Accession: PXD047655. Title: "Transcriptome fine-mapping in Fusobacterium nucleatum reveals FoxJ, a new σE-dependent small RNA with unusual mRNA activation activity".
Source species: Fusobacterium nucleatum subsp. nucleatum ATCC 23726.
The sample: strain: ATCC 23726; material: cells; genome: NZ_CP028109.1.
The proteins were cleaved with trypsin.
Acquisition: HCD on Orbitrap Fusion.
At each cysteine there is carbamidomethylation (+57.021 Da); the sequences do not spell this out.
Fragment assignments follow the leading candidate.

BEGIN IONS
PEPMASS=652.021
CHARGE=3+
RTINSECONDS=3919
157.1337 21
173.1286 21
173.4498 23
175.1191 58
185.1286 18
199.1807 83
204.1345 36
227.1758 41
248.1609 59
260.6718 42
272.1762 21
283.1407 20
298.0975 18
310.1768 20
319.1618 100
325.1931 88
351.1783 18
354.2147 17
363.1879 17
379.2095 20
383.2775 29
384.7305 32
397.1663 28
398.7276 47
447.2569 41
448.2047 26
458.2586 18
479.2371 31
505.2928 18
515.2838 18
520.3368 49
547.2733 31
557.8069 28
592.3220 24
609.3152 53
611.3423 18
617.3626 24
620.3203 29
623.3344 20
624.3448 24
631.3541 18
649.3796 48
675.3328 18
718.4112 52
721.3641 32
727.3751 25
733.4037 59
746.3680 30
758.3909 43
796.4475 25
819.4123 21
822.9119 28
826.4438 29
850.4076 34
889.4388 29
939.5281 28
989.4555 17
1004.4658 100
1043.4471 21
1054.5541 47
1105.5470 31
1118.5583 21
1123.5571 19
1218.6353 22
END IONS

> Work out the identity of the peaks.
204.1345 y2 | 319.1618 y3 | 447.2569 y4 | 617.3626 y6 | 718.4112 y7 | 1218.6353 y13 | 227.1758 b2 | 623.3344 b5 | 1123.5571 b11 | 515.2838 y11-NH3++ | 1105.5470 b11-H2O | 199.1807 a2 | 397.1663 internal-VCH

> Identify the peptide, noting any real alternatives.
IIVCHLGN(+0.98)GASITAVKDGK
How sure: 0.90